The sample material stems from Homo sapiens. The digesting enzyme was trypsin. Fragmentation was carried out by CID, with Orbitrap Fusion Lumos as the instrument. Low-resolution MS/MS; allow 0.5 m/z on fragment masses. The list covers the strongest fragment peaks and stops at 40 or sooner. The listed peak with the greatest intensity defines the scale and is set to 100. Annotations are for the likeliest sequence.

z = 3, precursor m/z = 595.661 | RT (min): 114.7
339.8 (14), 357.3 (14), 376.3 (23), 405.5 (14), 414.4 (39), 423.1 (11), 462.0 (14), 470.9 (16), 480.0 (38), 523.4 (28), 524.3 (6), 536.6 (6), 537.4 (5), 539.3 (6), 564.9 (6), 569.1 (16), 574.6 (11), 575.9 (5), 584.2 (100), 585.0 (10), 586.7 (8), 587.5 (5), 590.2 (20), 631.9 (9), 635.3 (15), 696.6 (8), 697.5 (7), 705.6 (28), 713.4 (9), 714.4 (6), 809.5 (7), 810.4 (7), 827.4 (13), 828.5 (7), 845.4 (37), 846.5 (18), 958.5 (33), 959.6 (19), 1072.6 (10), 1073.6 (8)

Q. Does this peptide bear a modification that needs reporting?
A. Yep: a TMT 6/10/11-plex tag on the N-terminus, oxidation to kynurenine on W8, oxidation on M9 and a TMT 6/10/11-plex tag on K10.

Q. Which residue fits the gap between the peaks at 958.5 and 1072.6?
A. A residue mass of 114.0, that of asparagine (N), matches the observed gap of 114.1.

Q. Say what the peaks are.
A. 376.3 [y1 +K(+229.16)] | 523.4 [y2 +M(+15.99)] | 713.4 [y3 +W(+3.99)] | 357.3 [y3++] | 827.4 [y4 +N] | 575.9 [y7++ +PLL] | 635.3 [b3 +(+229.16)-EFE] | 845.4 [b5 +PL] | 423.1 [b5++] | 958.5 [b6 +L] | 480.0 [b6++] | 1072.6 [b7 +N] | 705.6 [b9++ +W(+3.99)M(+15.99)] | 809.5 [y4-H2O] | 414.4 [b5-H2O++ or y4++] | 470.9 [y5++ or b6-H2O++] | 524.3 [y2 iso1] | 828.5 [y4 iso1] | 846.5 [b5 iso1] | 959.6 [b6 iso1] | 1073.6 [b7 iso1]

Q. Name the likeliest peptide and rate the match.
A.
1) (+229.16)-EFEPLLNW(+3.99)M(+15.99)K(+229.16), 90%

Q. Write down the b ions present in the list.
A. b3, b5, b6, b7 and b9.

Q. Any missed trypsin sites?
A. No, none.